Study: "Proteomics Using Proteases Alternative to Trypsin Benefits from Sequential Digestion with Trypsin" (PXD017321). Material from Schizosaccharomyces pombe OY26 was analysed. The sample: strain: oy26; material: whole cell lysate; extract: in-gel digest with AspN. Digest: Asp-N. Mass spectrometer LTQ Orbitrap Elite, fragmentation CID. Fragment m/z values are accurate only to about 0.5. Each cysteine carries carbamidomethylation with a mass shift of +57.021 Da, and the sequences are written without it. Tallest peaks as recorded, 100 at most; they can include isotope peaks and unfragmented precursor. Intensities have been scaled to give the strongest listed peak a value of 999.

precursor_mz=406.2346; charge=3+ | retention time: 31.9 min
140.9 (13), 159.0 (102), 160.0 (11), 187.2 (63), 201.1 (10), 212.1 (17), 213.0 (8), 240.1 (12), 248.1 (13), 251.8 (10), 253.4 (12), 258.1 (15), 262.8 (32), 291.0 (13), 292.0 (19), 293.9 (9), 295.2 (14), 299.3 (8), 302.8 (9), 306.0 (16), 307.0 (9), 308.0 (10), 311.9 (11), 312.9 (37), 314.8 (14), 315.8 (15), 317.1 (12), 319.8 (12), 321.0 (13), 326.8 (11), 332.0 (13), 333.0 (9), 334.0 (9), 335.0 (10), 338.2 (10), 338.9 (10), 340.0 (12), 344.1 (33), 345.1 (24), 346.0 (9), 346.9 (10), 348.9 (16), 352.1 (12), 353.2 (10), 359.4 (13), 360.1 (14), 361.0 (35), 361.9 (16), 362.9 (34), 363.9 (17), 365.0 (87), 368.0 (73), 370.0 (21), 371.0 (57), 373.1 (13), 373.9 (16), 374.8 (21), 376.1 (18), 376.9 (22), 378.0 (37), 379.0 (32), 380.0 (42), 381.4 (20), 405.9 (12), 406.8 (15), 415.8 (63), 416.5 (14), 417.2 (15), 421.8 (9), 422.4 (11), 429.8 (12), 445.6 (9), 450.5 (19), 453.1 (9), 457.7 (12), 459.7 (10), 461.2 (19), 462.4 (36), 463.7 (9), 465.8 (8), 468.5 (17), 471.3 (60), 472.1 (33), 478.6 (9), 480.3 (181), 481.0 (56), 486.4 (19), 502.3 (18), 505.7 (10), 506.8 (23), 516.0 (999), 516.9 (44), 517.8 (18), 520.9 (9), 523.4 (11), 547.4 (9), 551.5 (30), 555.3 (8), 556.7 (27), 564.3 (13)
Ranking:
- DAAETVKGKKVA	very high, 99%
PTMs: none; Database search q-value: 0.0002; Taxon: Schizosaccharomyces pombe; Observed mass: 1215.682 Da; Order not fixed by the main ion series: V6-A12
What each peak is:
365.0 → y7^2
415.8 → y8^2
480.3 → y9^2
516.0 → y10^2
551.5 → y11^2
187.2 → b2
159.0 → a2 or y3^2